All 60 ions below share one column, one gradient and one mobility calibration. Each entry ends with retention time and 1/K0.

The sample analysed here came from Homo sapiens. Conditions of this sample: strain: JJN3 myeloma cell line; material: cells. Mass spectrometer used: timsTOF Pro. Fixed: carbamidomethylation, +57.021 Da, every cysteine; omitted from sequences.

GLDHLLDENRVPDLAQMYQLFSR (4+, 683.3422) RT 108.9 min; 1/K0 = 0.913
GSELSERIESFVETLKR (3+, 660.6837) RT 96.9 min; 1/K0 = 0.893
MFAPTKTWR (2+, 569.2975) RT 49.6 min; 1/K0 = 0.857
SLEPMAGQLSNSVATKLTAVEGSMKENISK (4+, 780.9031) RT 98.1 min; 1/K0 = 0.981
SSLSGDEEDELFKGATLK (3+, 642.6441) RT 77.7 min; 1/K0 = 0.900
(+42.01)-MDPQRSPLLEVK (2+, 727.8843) RT 78.8 min; 1/K0 = 0.989
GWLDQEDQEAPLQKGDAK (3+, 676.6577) RT 65.5 min; 1/K0 = 0.894
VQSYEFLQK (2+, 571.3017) RT 58.2 min; 1/K0 = 0.861
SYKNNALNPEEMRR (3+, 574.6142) RT 39.3 min; 1/K0 = 0.845
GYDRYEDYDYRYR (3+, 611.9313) RT 52.6 min; 1/K0 = 0.843
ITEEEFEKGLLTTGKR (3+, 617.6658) RT 68.5 min; 1/K0 = 0.874
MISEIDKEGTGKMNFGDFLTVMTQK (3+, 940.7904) RT 98.8 min; 1/K0 = 1.041
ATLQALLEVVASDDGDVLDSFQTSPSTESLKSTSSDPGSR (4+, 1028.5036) RT 114.2 min; 1/K0 = 1.129
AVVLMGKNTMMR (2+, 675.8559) RT 54.1 min; 1/K0 = 0.998
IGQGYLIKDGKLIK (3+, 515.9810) RT 56.3 min; 1/K0 = 0.813
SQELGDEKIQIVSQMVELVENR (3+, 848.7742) RT 106.7 min; 1/K0 = 0.936
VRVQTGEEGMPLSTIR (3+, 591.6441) RT 62.1 min; 1/K0 = 0.808
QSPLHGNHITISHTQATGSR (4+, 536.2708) RT 36.7 min; 1/K0 = 0.879
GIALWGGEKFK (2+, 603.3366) RT 68.9 min; 1/K0 = 0.959
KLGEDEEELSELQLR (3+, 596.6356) RT 74.7 min; 1/K0 = 0.872
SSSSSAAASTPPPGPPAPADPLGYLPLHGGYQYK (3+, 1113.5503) RT 94.6 min; 1/K0 = 1.047
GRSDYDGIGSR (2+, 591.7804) RT 32.1 min; 1/K0 = 0.878
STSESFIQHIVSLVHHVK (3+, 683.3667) RT 94.7 min; 1/K0 = 0.913
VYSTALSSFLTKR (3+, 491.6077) RT 77.3 min; 1/K0 = 0.811
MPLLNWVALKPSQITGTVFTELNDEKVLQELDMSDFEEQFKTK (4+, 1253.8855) RT 116.2 min; 1/K0 = 1.316
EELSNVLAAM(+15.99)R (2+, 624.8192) RT 62.3 min; 1/K0 = 0.896
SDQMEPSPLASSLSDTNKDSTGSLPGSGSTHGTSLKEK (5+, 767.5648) RT 66.2 min; 1/K0 = 1.013
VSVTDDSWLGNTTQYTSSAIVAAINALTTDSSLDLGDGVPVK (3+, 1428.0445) RT 119.0 min; 1/K0 = 1.488
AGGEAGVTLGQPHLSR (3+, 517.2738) RT 50.7 min; 1/K0 = 0.822
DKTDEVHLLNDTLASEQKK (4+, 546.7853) RT 60.1 min; 1/K0 = 0.837
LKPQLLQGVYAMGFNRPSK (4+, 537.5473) RT 82.2 min; 1/K0 = 0.859
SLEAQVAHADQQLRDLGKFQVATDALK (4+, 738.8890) RT 93.9 min; 1/K0 = 0.954
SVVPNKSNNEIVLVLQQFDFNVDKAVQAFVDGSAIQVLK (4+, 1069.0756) RT 118.9 min; 1/K0 = 1.246
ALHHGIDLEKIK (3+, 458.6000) RT 39.7 min; 1/K0 = 0.760
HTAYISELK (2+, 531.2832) RT 40.3 min; 1/K0 = 0.857
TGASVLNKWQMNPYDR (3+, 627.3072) RT 71.9 min; 1/K0 = 0.844
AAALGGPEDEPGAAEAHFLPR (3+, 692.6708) RT 76.3 min; 1/K0 = 0.947
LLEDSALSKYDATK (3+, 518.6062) RT 60.9 min; 1/K0 = 0.792
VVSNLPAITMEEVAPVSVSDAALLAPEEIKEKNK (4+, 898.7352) RT 102.8 min; 1/K0 = 1.059
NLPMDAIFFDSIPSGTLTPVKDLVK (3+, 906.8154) RT 110.9 min; 1/K0 = 0.999
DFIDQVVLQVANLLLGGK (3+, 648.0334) RT 119.7 min; 1/K0 = 0.902
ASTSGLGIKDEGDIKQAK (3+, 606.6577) RT 41.8 min; 1/K0 = 0.874
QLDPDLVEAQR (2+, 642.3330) RT 59.1 min; 1/K0 = 0.917
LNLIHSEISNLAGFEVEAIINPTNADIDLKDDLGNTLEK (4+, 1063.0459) RT 112.9 min; 1/K0 = 1.148
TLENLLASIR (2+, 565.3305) RT 94.5 min; 1/K0 = 0.867
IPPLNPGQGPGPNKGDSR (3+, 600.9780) RT 44.8 min; 1/K0 = 0.760
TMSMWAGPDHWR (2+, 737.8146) RT 72.0 min; 1/K0 = 0.995
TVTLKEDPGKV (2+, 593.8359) RT 40.9 min; 1/K0 = 0.882
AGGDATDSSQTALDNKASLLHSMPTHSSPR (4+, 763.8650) RT 59.5 min; 1/K0 = 0.960
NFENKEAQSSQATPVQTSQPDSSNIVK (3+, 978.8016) RT 54.0 min; 1/K0 = 0.974
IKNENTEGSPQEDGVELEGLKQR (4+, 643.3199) RT 52.9 min; 1/K0 = 0.853
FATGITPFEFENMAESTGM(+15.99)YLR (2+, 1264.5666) RT 108.3 min; 1/K0 = 1.311
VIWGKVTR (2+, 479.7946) RT 42.1 min; 1/K0 = 0.813
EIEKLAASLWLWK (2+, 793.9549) RT 101.3 min; 1/K0 = 1.075
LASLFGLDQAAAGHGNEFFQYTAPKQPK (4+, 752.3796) RT 94.4 min; 1/K0 = 1.008
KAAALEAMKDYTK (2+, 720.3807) RT 43.7 min; 1/K0 = 1.019
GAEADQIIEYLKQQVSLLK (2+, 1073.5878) RT 110.7 min; 1/K0 = 1.317
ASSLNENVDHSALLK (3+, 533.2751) RT 52.7 min; 1/K0 = 0.799
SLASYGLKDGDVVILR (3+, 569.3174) RT 82.4 min; 1/K0 = 0.862
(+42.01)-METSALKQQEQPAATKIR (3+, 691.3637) RT 57.6 min; 1/K0 = 0.913